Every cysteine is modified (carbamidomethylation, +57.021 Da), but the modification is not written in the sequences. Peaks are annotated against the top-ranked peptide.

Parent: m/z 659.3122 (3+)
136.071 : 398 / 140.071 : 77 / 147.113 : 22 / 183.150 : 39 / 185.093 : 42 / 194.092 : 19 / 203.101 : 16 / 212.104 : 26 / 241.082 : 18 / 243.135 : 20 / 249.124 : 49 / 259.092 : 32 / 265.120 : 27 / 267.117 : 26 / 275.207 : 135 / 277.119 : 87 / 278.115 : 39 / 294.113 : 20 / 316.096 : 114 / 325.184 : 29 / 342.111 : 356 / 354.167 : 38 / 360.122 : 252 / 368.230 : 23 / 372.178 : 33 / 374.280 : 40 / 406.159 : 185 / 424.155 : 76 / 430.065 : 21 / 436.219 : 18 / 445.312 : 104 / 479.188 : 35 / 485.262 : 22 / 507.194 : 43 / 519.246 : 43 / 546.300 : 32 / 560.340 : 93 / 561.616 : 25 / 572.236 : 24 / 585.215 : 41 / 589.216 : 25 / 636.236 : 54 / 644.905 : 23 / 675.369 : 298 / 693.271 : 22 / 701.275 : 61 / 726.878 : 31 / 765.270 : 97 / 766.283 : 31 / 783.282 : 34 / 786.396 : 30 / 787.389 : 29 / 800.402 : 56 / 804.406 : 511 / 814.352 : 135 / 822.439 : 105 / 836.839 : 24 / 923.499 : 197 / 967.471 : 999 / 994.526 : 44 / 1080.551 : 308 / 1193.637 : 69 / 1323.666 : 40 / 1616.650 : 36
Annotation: 147.113 [y(1) +K] | 275.207 [y(2) +K] | 374.280 [y(3) +V] | 445.312 [y(4) +A] | 560.340 [y(5) +D] | 675.369 [y(6) +D] | 804.406 [y(7) +E] | 967.471 [y(8) +Y] | 1080.551 [y(9) +L] | 1193.637 [y(10) +L] | 783.282 [b(6)] | 786.396 [y(7)-H2O] | 787.389 [y(7)-NH3] | 360.122 [b(3)-H2O] | 507.194 [b(4)-H2O] | 636.236 [b(5)-H2O] | 765.270 [b(6)-H2O] | 203.101 [a(2)] | 241.082 [int. EE-H2O] | 243.135 [int. EL] | 249.124 [int. FE-CO] | 259.092 [int. EE] | 277.119 [int. FE] | 354.167 [int. EEL-H2O] | 372.178 [int. EEL] | 406.159 [int. FEE] | 424.155 [int. M[+15.9949]FE] | 485.262 [int. EELL] | 519.246 [int. FEEL]
Proposed peptide: ETM[+15.9949]FEELLYEDDAVKK 99%
Formula: C87H134N18O32S | Calculated mass: 1974.9132 Da | Mass error: +0.8 ppm | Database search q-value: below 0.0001 | Residues the ladder does not order: E1-E6
Probably mixed in: GGPLATYLASAAAR (2+, m/z 659.86): 212.104 [b(3)] | 325.184 [b(4)] | 546.300 [y(6)] | 822.439 [y(8)] | 994.526 [y(10)]

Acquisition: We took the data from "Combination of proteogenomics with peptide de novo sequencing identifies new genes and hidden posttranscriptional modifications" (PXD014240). Organism of origin: Sordaria macrospora. Sample details: strain: R19027 (wild type); genotype: wild type; genome: PRJNA391581; material: mycelium; time: 7 days; medium: BMM liquid medium; method: trypsin digestion, pH 8. The peptides come from proteins digested with trypsin.